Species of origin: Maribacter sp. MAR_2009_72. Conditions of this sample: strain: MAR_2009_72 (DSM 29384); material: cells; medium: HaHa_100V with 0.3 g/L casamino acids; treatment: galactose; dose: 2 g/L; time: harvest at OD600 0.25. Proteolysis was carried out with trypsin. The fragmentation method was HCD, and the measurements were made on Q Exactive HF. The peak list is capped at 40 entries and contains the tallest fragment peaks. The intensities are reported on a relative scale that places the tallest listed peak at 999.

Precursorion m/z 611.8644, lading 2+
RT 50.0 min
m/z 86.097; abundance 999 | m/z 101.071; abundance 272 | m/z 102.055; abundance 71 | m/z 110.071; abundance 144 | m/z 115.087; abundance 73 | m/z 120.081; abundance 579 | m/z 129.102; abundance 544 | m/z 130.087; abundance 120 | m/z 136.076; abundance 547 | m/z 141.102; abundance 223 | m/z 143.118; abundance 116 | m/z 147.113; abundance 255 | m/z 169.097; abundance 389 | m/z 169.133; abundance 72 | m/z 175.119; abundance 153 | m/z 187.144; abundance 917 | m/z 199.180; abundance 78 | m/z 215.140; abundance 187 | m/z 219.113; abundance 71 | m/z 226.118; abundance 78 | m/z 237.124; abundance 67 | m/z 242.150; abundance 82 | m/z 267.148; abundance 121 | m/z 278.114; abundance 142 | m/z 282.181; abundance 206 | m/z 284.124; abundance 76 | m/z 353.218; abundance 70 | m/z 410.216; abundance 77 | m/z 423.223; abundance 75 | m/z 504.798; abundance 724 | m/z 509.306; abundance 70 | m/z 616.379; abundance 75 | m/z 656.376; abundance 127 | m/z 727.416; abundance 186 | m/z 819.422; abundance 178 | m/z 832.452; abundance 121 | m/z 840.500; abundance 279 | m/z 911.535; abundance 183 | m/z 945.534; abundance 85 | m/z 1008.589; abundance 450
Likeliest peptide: TIPALAFSFKK
P(correct): 99%
Elemental formula: C60H95N13O14
Mass error: +1.7 ppm
Share of listed intensity explained: 71%
Cleavages seen: 7 of 10
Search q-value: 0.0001
Order not shown by the fragments: T1-I2, S8-K10
Peak identities:
m/z 86.097; abundance 999; label immonium L/I | m/z 101.071; abundance 272; label ? | m/z 102.055; abundance 71; label ? | m/z 110.071; abundance 144; label ? | m/z 115.087; abundance 73; label ? | m/z 120.081; abundance 579; label immonium F | m/z 129.102; abundance 544; label y1-H2O | m/z 130.087; abundance 120; label y1-NH3 | m/z 136.076; abundance 547; label ? | m/z 141.102; abundance 223; label int PA-CO | m/z 143.118; abundance 116; label ? | m/z 147.113; abundance 255; label y1 | m/z 169.097; abundance 389; label int PA | m/z 169.133; abundance 72; label ? | m/z 175.119; abundance 153; label ? | m/z 187.144; abundance 917; label a2 | m/z 199.180; abundance 78; label ? | m/z 215.140; abundance 187; label b2 | m/z 219.113; abundance 71; label int AF | m/z 226.118; abundance 78; label ? | m/z 237.124; abundance 67; label ? | m/z 242.150; abundance 82; label ? | m/z 267.148; abundance 121; label ? | m/z 278.114; abundance 142; label ? | m/z 282.181; abundance 206; label int IPA | m/z 284.124; abundance 76; label ? | m/z 353.218; abundance 70; label int PALA | m/z 410.216; abundance 77; label ? | m/z 423.223; abundance 75; label ? | m/z 504.798; abundance 724; label y9^2+ | m/z 509.306; abundance 70; label y4 | m/z 616.379; abundance 75; label ? | m/z 656.376; abundance 127; label y5 | m/z 727.416; abundance 186; label y6 | m/z 819.422; abundance 178; label ? | m/z 832.452; abundance 121; label ? | m/z 840.500; abundance 279; label y7 | m/z 911.535; abundance 183; label y8 | m/z 945.534; abundance 85; label ? | m/z 1008.589; abundance 450; label y9